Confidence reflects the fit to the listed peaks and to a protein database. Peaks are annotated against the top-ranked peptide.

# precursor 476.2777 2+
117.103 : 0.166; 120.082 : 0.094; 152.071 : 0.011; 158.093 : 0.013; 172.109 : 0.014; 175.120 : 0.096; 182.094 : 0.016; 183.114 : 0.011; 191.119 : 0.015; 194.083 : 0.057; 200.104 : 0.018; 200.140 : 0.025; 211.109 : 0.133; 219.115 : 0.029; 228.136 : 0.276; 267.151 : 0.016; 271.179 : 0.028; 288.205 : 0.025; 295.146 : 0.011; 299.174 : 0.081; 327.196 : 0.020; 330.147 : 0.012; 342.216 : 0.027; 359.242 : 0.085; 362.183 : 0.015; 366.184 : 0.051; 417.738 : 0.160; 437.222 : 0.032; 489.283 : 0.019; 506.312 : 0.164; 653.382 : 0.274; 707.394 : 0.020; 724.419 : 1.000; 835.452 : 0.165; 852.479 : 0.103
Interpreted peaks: y1 +R 175.120 | y2 +L 288.205 | y3 +A 359.242 | y4 +F 506.312 | y5 +F 653.382 | y5++ 327.196 | y6 +A 724.419 | y7 +Q 852.479 | b2 +VQ 228.136 | b3 +A 299.174 | y1-NH3 158.093 | y3-NH3 342.216 | y4-NH3 489.283 | y6-NH3 707.394 | y7-NH3 835.452 | b2-NH3 211.109 | a2 200.140 | a3 271.179 | int QA-CO 172.109 | int AF-CO 191.119 | int QA 200.104 | int AF 219.115 | int FF-CO 267.151 | int FF 295.146 | int AFF 366.184 | int AFFA 437.222 | imm(F) 120.082
Possible identities:
- VQAFFALR [99%]
Modifications: none; Elemental formula: C46H70N12O10; Error: +7.4 ppm; Intensity explained: 86%; Cleavages seen: 7 of 7; Order taken from the database: none

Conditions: The sample under study is from Homo sapiens. The spectra were recorded with HCD fragmentation.